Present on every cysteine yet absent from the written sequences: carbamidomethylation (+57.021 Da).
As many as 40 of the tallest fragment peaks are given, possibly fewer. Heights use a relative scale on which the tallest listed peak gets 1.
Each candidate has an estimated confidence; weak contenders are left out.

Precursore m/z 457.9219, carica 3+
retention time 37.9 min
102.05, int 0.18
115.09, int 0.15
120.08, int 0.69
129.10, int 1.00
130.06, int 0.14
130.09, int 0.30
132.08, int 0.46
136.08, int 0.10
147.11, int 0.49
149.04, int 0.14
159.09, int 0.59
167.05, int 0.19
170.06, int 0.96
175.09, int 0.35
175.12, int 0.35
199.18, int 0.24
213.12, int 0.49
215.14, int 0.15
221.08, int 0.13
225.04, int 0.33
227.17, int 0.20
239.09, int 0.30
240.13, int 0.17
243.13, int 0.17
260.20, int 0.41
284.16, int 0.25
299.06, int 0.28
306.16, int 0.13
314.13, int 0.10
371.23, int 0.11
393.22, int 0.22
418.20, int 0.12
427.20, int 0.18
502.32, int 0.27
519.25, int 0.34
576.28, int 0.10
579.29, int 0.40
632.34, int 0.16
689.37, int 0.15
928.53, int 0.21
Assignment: WEKPSEILEIK
Confidence in the match: 90%
Elemental formula: C64H102N14O19 | Monoisotopic mass: 1370.7446 Da | Explained intensity: 33% | Bonds covered: 4 of 10 | Protein match: Protein-L-histidine N-pros-methyltransferase (METTL9, Q9H1A3) | Species: Homo sapiens | Measured neutral mass: 1370.744 Da | Order not shown by the fragments: W1-K3, P4-I7, L8-E9
Peaks accounted for: 102.05 -> Imm-E, 129.10 -> y(1)-H2O, 130.09 -> y(1)-NH3, 147.11 -> y(1), 159.09 -> Imm-W, 260.20 -> y(2), 314.13 -> internal PSE, 371.23 -> y(3)-H2O, 427.20 -> b(3)-NH3, 502.32 -> y(4), 928.53 -> y(8)

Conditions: The sample was sourced from Homo sapiens. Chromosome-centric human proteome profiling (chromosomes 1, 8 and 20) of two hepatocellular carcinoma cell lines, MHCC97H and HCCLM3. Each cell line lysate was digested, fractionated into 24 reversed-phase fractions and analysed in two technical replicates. Experimental condition: run type: fraction series; strain: MHCC97H; material: cells; health: hepatocellular carcinoma; method: Q Exactive, data-dependent LC-MS/MS. Acquired with HCD fragmentation.